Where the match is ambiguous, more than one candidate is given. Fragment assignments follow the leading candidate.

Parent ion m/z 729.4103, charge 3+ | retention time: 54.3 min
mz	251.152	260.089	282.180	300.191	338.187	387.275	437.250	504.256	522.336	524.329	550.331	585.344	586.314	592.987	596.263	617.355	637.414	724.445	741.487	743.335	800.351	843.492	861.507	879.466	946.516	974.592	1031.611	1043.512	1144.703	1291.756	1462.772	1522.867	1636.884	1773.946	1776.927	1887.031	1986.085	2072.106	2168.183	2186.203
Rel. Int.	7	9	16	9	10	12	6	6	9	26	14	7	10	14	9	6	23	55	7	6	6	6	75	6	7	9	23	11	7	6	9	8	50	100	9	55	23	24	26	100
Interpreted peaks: none
Candidates: unidentified

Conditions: Protein cleavage by trypsin. The measurements were made on timsTOF Pro.